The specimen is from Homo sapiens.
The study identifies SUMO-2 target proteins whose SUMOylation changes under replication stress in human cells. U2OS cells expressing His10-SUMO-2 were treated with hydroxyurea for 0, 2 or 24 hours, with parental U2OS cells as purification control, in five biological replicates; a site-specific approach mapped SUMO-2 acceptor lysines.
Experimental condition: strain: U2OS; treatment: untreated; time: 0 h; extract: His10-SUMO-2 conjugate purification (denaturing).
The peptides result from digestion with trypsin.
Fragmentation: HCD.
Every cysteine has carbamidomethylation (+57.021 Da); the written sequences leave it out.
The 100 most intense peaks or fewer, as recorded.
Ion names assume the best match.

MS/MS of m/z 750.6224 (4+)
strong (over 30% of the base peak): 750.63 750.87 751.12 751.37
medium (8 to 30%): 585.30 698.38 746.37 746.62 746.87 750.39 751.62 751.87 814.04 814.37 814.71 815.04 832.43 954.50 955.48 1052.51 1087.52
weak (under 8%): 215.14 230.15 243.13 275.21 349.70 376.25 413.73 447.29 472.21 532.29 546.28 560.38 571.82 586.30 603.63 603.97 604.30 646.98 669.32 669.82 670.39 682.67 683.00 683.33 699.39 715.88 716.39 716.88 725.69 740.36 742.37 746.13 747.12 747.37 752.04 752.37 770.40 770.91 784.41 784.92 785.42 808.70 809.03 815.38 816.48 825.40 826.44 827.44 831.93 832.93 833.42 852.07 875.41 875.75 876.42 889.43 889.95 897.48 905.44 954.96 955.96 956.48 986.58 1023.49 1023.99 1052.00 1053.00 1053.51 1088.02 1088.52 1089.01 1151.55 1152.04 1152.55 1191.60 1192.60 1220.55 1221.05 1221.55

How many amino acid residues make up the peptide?
26 residues in total.

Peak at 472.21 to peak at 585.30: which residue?
The spacing of 113.09 matches leucine or isoleucine (L/I), whose residue mass is 113.08.

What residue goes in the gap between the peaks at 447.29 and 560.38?
The interval measures 113.09 and matches leucine or isoleucine (L/I), residue mass 113.08.

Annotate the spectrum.
275.21  y2 +KK
376.25  y3 +T
447.29  y4 +A
560.38  y5 +I
1191.60  y10
831.93  y14²⁺
889.43  y15²⁺ +D
954.96  y16²⁺ +M
1023.49  y17²⁺ +H
682.67  y17³⁺
1052.00  y18²⁺ +G
1087.52  y19²⁺ +A
1151.55  y20²⁺ +Q
472.21  b4
585.30  b5 +L
698.38  b6 +I
349.70  b6²⁺
826.44  b7 +Q
413.73  b7²⁺
897.48  b8 +A
954.50  b9 +G
546.28  b10²⁺ +H
669.32  b12²⁺ +MD
603.63  b16³⁺
1220.55  b21²⁺
814.04  b21³⁺
875.41  b23³⁺ +IA
670.39  a6
746.13  p-H2O⁴⁺
746.37  p-NH3⁴⁺
750.63  p⁴⁺
215.14  internal-EL-CO
230.15  internal-TK
243.13  internal-EL
586.30  b5 iso1
603.97  b16³⁺ iso1
604.30  b16³⁺ iso2
669.82  b12²⁺ iso1
683.00  y17³⁺ iso1
683.33  y17³⁺ iso2
699.39  b6 iso1
746.62  p-NH3⁴⁺ iso1
746.87  p-NH3⁴⁺ iso2
747.12  p-NH3⁴⁺ iso3
750.87  p⁴⁺ iso1
751.12  p⁴⁺ iso2
751.37  p⁴⁺ iso3
814.37  b21³⁺ iso1
814.71  b21³⁺ iso2
815.04  b21³⁺ iso3
827.44  b7 iso1
832.43  y14²⁺ iso1
832.93  y14²⁺ iso2
833.42  y14²⁺ iso3
875.75  b23³⁺ iso1
1023.99  y17²⁺ iso1
1052.51  y18²⁺ iso1
1053.00  y18²⁺ iso2
1053.51  y18²⁺ iso3
1088.02  y19²⁺ iso1
1088.52  y19²⁺ iso2
1089.01  y19²⁺ iso3
1152.04  y20²⁺ iso1
1152.55  y20²⁺ iso2
1192.60  y10 iso1
1221.05  b21²⁺ iso1
1221.55  b21²⁺ iso2

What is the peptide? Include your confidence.
RDAELIQAGHMDSRLDELCNDIATKK (99%)

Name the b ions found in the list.
b4, b5, b6, b7, b8, b9, b10, b12, b16, b21 and b23.

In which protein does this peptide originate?
Bromodomain-containing protein 8 (BRD8, Q9H0E9), residues 124 to 149.